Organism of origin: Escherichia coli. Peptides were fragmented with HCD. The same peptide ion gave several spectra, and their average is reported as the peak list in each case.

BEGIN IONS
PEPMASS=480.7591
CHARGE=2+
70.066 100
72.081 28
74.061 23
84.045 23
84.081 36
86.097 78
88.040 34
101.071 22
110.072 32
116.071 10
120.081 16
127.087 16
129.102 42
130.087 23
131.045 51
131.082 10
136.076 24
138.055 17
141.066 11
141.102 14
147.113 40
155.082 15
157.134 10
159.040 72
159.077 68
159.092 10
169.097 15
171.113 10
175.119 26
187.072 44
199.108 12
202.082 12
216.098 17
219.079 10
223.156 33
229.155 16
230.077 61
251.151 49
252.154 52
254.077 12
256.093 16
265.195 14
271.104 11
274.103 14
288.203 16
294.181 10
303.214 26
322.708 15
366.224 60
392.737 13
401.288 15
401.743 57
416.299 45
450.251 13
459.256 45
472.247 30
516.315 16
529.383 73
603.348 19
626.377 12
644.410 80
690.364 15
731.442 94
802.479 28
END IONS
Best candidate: [Carbamyl]-DASDLLRK 99%
Formula: C39H69N13O15; Monoisotopic mass: 959.5036 Da; Share of listed intensity explained: 57%; Cleavages seen: 7 of 7; Source protein: Alkyl hydroperoxide reductase C (ahpC, P0AE08); Protein's organism: Escherichia coli
Peak annotations: K-NH3 immonium 84.08; L/I immonium 86.10; D immonium 88.04; y_1-H2O 129.10; y_1-NH3 130.09; a_1 131.05; internal-AS-CO 131.08; internal-AS-H2O 141.07; y_1 147.11; b_1 159.04; internal-AS 159.08; a_2 202.08; b_2 230.08; internal-ASD-H2O 256.09; y_4^2+ 265.20; internal-ASD 274.10; y_2 303.21; y_5^2+ 322.71; y_6^2+ 366.22; y_7-H2O^2+ 392.74; y_7^2+ 401.74; y_3 416.30; p-NH3^2+ 472.25; y_4 529.38; y_5 644.41; y_6 731.44; y_7 802.48